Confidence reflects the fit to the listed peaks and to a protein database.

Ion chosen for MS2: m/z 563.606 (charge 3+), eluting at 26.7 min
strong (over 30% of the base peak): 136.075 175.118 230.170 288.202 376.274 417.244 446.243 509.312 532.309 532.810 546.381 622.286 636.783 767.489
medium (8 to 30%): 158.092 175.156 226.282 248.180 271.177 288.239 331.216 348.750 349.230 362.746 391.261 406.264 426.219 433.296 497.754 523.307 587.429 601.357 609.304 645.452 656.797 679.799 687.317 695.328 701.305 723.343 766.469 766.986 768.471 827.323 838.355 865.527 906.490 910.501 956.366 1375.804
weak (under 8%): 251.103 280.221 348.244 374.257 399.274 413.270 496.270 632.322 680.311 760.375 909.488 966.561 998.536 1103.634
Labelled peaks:
y1	175.118
y2	288.202
y3	417.244
y5	695.328
y6^2+	426.219
y9^2+	622.286
y10^2+	679.799
b1	331.216
b2	446.243
b3	609.304
b4	723.343
b8^2+	636.783
b9^2+	701.305
y1-NH3	158.092
y2-NH3	271.177
Imm-Y	136.075
whole tag	230.170
Leading candidate: (+229.16)-TN(+0.98)YNDRYDEIR (prob. 0.99)
Chemical formula: C69[13C]4H110N19[15N]O26 | Theoretical neutral mass: 1687.8005 Da | Cleavages seen: 9 of 10 | Species: Homo sapiens | Neutral mass: 1687.796 Da

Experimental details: Source organism: Homo sapiens. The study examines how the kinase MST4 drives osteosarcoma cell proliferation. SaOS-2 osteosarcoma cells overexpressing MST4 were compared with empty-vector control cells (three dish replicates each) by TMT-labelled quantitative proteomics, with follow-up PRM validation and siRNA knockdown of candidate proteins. Sample conditions: strain: SaOS-2; material: osteosarcoma cells; tmt mix: MST4 overexpression and empty vector control, three replicates each. Protease for the digest: trypsin. MS/MS on Orbitrap Fusion, fragmentation by HCD.